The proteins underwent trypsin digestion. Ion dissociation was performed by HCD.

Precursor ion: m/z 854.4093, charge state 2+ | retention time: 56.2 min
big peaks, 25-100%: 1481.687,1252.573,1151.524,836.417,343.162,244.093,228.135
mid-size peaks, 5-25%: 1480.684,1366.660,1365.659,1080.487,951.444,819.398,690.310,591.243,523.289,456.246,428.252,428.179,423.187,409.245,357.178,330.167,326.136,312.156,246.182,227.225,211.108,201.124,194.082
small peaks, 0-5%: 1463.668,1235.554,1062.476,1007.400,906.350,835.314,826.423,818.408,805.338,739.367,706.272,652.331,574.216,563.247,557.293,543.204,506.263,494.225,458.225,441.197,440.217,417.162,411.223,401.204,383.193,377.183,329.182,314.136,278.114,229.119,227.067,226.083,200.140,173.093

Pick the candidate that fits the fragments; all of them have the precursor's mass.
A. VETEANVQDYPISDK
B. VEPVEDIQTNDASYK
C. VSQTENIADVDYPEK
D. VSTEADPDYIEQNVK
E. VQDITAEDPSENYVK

E, peptide VQDITAEDPSENYVK.

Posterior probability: 99%
Matched peaks:
173.093 int. TA
200.140 a2
201.124 int. DI-CO
211.108 b2-NH3
228.135 b2
229.119 int. DI
244.093 int. QD
246.182 y2
278.114 int. NY
312.156 int. DIT-H2O
314.136 int. PSE
326.136 b3-NH3
330.167 int. DIT
343.162 b3
357.178 int. QDI
377.183 int. NYV
401.204 int. DITA
409.245 y3
417.162 int. TAED
428.179 int. PSEN
428.252 a4
456.246 b4
458.225 int. QDIT
506.263 y4-NH3
523.289 y4
557.293 b5
591.243 int. PSENY
652.331 y5
690.310 int. PSENYV
739.367 y6
818.408 y7-H2O
836.417 y7
951.444 y8
1062.476 y9-H2O
1080.487 y9
1151.524 y10
1235.554 y11-NH3
1252.573 y11
1365.659 y12
1366.660 y12+i
1463.668 y13-NH3
1480.684 y13
1481.687 y13+i